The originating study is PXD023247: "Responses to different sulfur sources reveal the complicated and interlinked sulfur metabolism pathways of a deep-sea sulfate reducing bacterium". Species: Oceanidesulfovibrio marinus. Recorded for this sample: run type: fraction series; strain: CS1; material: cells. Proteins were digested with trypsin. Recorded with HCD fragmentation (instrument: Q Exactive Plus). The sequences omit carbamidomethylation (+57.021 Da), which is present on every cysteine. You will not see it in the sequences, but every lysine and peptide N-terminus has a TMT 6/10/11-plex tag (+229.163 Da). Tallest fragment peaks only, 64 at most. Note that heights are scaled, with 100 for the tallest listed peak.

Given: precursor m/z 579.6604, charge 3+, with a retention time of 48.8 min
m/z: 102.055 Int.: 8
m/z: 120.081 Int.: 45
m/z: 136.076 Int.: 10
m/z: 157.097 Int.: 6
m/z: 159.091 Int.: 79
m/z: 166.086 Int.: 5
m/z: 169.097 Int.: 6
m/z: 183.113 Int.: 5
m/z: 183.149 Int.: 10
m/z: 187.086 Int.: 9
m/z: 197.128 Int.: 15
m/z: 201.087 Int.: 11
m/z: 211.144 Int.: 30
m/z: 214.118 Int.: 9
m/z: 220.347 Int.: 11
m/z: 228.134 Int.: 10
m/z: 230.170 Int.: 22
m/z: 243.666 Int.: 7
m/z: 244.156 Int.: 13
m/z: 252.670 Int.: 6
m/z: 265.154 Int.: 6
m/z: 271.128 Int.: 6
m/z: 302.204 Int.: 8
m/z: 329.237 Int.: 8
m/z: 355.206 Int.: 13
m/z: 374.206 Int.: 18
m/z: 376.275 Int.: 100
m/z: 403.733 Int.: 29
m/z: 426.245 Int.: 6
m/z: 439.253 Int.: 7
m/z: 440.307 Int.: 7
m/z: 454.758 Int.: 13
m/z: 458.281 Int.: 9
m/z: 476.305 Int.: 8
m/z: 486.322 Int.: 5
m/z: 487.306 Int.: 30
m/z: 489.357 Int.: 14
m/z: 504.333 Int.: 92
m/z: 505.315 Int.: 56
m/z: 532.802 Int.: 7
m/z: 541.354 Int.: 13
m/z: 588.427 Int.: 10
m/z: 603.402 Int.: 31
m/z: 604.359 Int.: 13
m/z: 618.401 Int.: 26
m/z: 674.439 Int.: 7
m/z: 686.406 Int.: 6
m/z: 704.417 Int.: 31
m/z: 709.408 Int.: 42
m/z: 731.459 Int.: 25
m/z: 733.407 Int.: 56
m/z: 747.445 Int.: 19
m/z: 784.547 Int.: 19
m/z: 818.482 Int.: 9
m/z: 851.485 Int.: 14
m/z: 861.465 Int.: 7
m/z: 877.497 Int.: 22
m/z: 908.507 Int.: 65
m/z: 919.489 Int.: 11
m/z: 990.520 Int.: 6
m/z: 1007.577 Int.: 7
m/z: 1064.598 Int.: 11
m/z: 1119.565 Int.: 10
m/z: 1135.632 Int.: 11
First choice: VFQEWAEIEK
P(correct): 0.99
Alternative assignments: n/a
Mods: only the fixed ones; Precursor error: +2.5 ppm; Matched intensity: 42%; Bond coverage: 9 of 9; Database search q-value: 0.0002; Source protein: Nucleoside deaminase (E8L03_15335, A0ABX6NNU7); Protein positions: 136-145; Organism: Oceanidesulfovibrio marinus; Neutral mass: 1735.959 Da
Fragment assignments:
ion	m/z
y1	376.275
y2	505.315
y3	618.401
y4	747.445
y5	818.482
b1	329.237
b2	476.305
b3	604.359
b4	733.407
b5	919.489
b6	990.520
b7	1119.565
y2-H2O	487.306
y2-H2O^2	244.156
imm(E)	102.055
imm(F)	120.081
imm(W)	159.091
cleaved tag	230.170